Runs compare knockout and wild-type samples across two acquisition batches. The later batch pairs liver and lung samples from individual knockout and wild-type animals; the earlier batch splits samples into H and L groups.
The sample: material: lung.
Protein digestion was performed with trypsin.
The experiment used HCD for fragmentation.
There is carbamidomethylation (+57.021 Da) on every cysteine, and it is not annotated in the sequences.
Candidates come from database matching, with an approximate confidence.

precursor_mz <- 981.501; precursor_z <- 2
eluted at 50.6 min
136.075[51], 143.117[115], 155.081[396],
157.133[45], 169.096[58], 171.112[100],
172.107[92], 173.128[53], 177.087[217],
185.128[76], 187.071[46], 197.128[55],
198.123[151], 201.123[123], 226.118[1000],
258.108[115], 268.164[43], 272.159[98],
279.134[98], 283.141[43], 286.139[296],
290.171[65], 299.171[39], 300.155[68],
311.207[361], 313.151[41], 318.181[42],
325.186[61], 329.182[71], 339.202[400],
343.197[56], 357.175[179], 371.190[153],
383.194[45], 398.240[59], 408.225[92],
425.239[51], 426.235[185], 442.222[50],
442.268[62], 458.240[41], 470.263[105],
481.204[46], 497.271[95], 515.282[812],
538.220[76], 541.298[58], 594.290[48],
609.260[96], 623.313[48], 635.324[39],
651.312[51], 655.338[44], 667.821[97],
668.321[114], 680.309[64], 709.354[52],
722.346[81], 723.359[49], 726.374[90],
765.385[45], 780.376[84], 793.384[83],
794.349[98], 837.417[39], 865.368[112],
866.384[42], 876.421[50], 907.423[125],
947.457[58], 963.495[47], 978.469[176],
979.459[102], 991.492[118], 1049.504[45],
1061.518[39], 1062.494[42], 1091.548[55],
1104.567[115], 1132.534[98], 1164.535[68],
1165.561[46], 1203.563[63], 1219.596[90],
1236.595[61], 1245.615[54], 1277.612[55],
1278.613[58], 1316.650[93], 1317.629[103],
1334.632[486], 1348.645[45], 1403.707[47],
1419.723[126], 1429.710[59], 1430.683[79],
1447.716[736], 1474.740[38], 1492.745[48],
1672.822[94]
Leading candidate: VADALANAAGHLDDLPGALSA (confidence 99%)
Modified residues: none; Calculated mass: 1960.9854 Da; Share of listed intensity explained: 68%; Bond coverage: 14 of 20; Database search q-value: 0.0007; Order taken from the database: V1-A2, A9-H11, P16-A18, S20-A21
Ions assigned:
* 143.117 = a2
* 155.081 = internal PG
* 157.133 = internal AL-CO
* 171.112 = b2
* 173.128 = internal LS-CO
* 177.087 = y2
* 185.128 = internal AL
* 187.071 = internal AD
* 201.123 = internal LS
* 226.118 = internal PGA
* 258.108 = internal ADA
* 268.164 = internal LPG
* 272.159 = y3-H2O
* 286.139 = b3
* 290.171 = y3
* 299.171 = internal LAN
* 300.155 = internal DAL
* 329.182 = a4
* 339.202 = internal LPGA
* 343.197 = y4-H2O
* 357.175 = b4
* 371.190 = internal ADAL
* 383.194 = internal DLPG
* 426.235 = internal PGALS
* 442.268 = a5
* 470.263 = b5
* 481.204 = internal HLDD
* 497.271 = y6-H2O
* 515.282 = y6
* 541.298 = b6
* 655.338 = b7
* 667.821 = b14++
* 668.321 = b14++ isotope
* 709.354 = b8-NH3
* 726.374 = b8
* 780.376 = b9-NH3
* 837.417 = b10-NH3
* 963.495 = a11
* 991.492 = b11
* 1104.567 = b12
* 1219.596 = b13
* 1334.632 = b14
* 1403.707 = y15-H2O
* 1419.723 = a15
* 1429.710 = b15-H2O
* 1430.683 = b15-NH3
* 1447.716 = b15
* 1474.740 = y16-H2O
* 1492.745 = y16
* 1672.822 = b18